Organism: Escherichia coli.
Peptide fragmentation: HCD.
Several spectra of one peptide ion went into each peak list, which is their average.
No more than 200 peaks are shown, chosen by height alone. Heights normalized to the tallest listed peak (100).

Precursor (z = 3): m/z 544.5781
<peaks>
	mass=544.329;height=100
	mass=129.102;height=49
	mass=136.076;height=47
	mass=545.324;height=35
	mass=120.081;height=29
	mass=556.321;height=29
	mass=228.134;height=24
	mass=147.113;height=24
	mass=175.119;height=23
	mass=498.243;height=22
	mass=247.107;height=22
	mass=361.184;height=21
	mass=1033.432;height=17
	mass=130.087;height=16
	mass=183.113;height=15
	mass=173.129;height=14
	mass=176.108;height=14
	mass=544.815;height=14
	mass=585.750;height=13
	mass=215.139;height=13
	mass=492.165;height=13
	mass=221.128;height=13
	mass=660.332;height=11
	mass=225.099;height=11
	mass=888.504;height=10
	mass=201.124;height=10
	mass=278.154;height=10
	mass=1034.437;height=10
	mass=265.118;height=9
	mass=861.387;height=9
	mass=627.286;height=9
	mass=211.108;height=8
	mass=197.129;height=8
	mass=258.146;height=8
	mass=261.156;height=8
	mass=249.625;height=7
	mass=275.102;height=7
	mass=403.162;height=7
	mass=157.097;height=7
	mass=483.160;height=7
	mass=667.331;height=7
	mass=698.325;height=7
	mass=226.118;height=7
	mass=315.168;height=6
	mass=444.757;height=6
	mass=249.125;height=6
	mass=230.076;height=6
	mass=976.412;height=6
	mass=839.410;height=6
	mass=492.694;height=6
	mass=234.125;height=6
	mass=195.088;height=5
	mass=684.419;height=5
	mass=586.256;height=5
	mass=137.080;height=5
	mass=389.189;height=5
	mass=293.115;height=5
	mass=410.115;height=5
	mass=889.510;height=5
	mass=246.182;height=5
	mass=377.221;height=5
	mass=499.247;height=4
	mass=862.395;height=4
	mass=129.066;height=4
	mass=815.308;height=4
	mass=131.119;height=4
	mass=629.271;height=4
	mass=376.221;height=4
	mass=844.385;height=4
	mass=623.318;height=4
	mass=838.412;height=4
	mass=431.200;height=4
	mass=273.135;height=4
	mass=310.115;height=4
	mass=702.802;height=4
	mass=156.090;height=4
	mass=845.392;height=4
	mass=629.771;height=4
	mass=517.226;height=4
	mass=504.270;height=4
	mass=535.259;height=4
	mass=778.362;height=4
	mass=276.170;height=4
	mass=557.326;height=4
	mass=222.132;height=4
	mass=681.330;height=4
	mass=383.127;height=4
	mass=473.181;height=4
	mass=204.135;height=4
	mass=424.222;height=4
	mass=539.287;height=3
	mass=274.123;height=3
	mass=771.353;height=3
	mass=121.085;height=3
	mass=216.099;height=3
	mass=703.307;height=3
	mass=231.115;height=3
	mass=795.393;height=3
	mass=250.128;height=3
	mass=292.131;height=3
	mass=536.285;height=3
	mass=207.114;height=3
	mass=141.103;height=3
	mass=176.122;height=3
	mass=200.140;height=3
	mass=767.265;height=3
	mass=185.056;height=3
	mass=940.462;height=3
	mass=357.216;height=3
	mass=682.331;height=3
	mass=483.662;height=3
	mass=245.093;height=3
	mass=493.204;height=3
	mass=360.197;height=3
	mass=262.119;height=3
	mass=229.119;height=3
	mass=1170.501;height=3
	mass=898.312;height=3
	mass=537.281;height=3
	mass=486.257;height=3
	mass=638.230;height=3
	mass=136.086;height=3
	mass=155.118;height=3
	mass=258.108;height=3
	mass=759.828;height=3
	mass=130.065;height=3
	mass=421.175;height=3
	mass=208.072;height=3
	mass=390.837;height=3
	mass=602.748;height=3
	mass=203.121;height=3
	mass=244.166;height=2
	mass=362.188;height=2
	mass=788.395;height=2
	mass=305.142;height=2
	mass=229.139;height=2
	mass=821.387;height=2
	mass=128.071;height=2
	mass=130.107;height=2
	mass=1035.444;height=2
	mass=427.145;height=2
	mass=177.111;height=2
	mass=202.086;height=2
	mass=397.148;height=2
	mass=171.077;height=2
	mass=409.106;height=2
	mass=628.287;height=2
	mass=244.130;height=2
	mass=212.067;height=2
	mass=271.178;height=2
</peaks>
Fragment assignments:
120.081: immonium F
121.085: immonium F isotope
136.076: immonium Y
137.080: immonium Y isotope
175.119: y1+
176.122: y1+ isotope
200.140: a2+
211.108: b2-NH3+
228.134: b2+
229.139: b2+ isotope
249.625: y4++
250.128: y4++ isotope
305.142: y5-H2O++
310.115: internal HGD
361.184: y3+
362.188: y3+ isotope
397.148: internal SHGD
431.200: y7++
473.181: internal HGDY
498.243: y4+
499.247: y4+ isotope
517.226: y9++
585.750: y10++
586.256: y10++ isotope
627.286: y5+
628.287: y5+ isotope
629.271: y11++
629.771: y11++ isotope
698.325: y6+
702.802: y12++
703.307: y12++ isotope
759.828: y13++
771.353: b7+
861.387: y7+
862.395: y7+ isotope
976.412: y8+
1033.432: y9+
1034.437: y9+ isotope
1035.444: y9+ 2nd isotope
1170.501: y10+
Match: LNFSHGDYAEHGQ[+0.9840]R, 99%
Elemental formula: C70H98N22O24
Calculated mass: 1630.7124 Da
Share of listed intensity explained: 30%
Organism: Escherichia coli